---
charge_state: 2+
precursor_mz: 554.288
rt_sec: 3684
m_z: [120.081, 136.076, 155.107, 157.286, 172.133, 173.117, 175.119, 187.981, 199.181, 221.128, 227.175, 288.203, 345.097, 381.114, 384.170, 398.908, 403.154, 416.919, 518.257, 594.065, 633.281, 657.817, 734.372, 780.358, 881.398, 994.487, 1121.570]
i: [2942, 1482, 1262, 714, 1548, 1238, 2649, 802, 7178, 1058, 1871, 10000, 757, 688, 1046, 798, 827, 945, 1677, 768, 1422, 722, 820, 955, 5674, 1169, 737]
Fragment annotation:
- y2, 288.203
- a2, 199.181
- y7, 881.398
- immonium F, 120.081
- y1, 175.119
- b2, 227.175
- y4, 518.257
- y5, 633.281
- y8, 994.487
- y6, 780.358
First choice: ILTFDDDIR
Confidence: 99%
Mods: none | Cleavages seen: 7 of 8 | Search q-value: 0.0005 | Protein match: LRRK2 ARM repeat domain-containing protein (PTSG_04942, F2U923) | Species: Salpingoeca rosetta

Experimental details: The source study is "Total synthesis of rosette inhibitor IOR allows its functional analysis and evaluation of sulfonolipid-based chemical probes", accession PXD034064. Protein digestion was performed with trypsin.